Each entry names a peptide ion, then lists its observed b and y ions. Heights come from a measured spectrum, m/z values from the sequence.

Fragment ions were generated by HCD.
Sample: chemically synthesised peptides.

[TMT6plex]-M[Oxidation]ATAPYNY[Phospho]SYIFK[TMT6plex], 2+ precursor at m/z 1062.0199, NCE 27
376.276/45 [y_1]
377.206/22 [b_1]
448.243/18 [b_2]
523.344/51 [y_2]
549.290/31 [b_3]
620.328/100 [b_4]
636.428/15 [y_3]
752.360/5 [y_9(2+)]
799.492/9 [y_4]
880.444/7 [b_6]
886.524/7 [y_5]
994.487/7 [b_7]
1129.553/6 [y_6]
1243.596/9 [y_7]
1503.712/78 [y_9]
1574.749/19 [y_10]
1600.696/10 [b_11]
1675.797/9 [y_11]
1746.834/10 [y_12]

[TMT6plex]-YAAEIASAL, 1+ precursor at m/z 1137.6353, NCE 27
393.234/21 [b_1]
464.271/24 [b_2]
535.308/25 [b_3]
664.350/85 [b_4]
777.434/100 [b_5]
848.472/89 [b_6]
935.504/57 [b_7]
1006.541/43 [b_8]

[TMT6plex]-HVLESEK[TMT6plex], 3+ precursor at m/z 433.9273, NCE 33
184.118/5 [b_1(2+)]
233.652/14 [b_2(2+)]
290.194/13 [b_3(2+)]
296.679/2 [y_3(2+)]
354.716/15 [b_4(2+)]
367.229/92 [b_1]
376.276/54 [y_1]
398.232/3 [b_5(2+)]
466.298/100 [b_2]
505.318/25 [y_2]
579.382/21 [b_3]
592.350/62 [y_3]
708.424/6 [b_4]
721.393/36 [y_4]
834.477/3 [y_5]

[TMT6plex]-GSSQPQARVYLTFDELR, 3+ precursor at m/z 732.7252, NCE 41
175.119/100 [y_1]
287.192/11 [b_1]
288.203/98 [y_2]
374.224/12 [b_2]
417.246/63 [y_3]
461.256/23 [b_3]
521.286/22 [b_8(2+)]
532.273/6 [y_4]
570.820/10 [b_9(2+)]
589.314/93 [b_4]
652.351/23 [b_10(2+)]
679.341/9 [y_5]
708.893/14 [b_11(2+)]
759.417/11 [b_12(2+)]
780.389/18 [y_6]
814.426/14 [b_6]
885.463/8 [b_7]
890.465/58 [b_14(2+)]
893.473/14 [y_7]
954.986/11 [b_15(2+)]
1056.536/17 [y_8]
1155.604/7 [y_9]

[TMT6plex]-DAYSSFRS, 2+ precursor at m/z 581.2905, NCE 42
106.050/6 [y_1]
262.151/15 [y_2]
345.197/81 [b_1]
409.219/17 [y_3]
416.234/76 [b_2]
496.251/10 [y_4]
528.769/23 [b_7(2+)]
579.298/63 [b_3]
583.283/15 [y_5]
666.330/67 [b_4]
746.347/12 [y_6]
753.362/65 [b_5]
817.384/100 [y_7]

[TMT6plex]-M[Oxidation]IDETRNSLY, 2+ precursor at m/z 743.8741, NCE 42
182.081/14 [y_1]
295.165/10 [y_2]
377.206/16 [b_1]
605.317/11 [b_3]
652.341/33 [y_5]
653.337/7 [b_9(2+)]
734.359/11 [b_4]
753.389/98 [y_6]
835.407/4 [b_5]
882.432/100 [y_7]
997.458/27 [y_8]
1105.551/12 [b_7]
1110.543/32 [y_9]

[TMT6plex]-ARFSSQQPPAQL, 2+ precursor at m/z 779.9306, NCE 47
132.102/24 [y_1]
260.160/31 [y_2]
301.207/39 [b_1]
331.198/12 [y_3]
428.250/38 [y_4]
453.753/76 [b_6(2+)]
457.308/35 [b_2]
517.783/93 [b_7(2+)]
525.303/73 [y_5]
566.309/25 [b_8(2+)]
604.377/6 [b_3]
691.409/8 [b_4]
778.441/69 [b_5]
906.500/100 [b_6]
1034.558/40 [b_7]

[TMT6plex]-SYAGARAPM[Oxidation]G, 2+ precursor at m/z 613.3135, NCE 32
317.202/33 [b_1]
320.127/100 [y_3]
391.165/22 [y_4]
418.235/89 [b_6(2+)]
453.753/67 [b_7(2+)]
480.266/33 [b_2]
502.280/11 [b_8(2+)]
551.303/33 [b_3]
575.797/22 [b_9(2+)]
608.324/33 [b_4]
675.324/22 [y_7]
679.361/33 [b_5]
746.361/33 [y_8]
835.462/11 [b_6]
909.425/22 [y_9]

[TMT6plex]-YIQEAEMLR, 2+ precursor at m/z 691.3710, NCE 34
175.119/100 [y_1]
288.203/8 [y_2]
393.234/72 [b_1]
419.243/47 [y_3]
506.318/40 [b_2]
619.323/47 [y_5]
634.376/29 [b_3]
748.366/18 [y_6]
763.419/61 [b_4]
834.456/29 [b_5]
876.424/35 [y_7]
963.498/96 [b_6]
989.508/56 [y_8]
1094.539/48 [b_7]
1207.623/25 [b_8]

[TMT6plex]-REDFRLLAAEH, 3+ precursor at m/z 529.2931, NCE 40
156.077/100 [y_1]
285.119/2 [y_2]
315.674/7 [b_3(2+)]
386.271/5 [b_1]
427.194/2 [y_4]
467.259/4 [b_5(2+)]
478.769/5 [y_8(2+)]
523.801/2 [b_6(2+)]
580.343/5 [b_7(2+)]
615.861/9 [b_8(2+)]
630.341/21 [b_3]
651.380/6 [b_9(2+)]
715.901/6 [b_10(2+)]

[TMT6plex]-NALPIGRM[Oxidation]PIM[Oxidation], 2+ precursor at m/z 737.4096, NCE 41
166.053/5 [y_1]
279.137/2 [y_2]
344.213/41 [b_1]
376.190/6 [y_3]
415.250/75 [b_2]
476.301/32 [b_7(2+)]
528.334/100 [b_3]
625.387/6 [b_4]
738.471/18 [b_5]
795.493/13 [b_6]
951.594/2 [b_7]

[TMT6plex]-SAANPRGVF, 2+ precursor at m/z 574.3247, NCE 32
166.086/9 [y_1]
265.155/4 [y_2]
317.202/13 [b_1]
388.239/8 [b_2]
413.740/55 [b_6(2+)]
442.251/11 [b_7(2+)]
459.276/17 [b_3]
491.785/31 [b_8(2+)]
573.319/100 [b_4]
575.330/28 [y_5]
670.372/2 [b_5]
689.373/6 [y_6]
760.410/11 [y_7]
831.447/18 [y_8]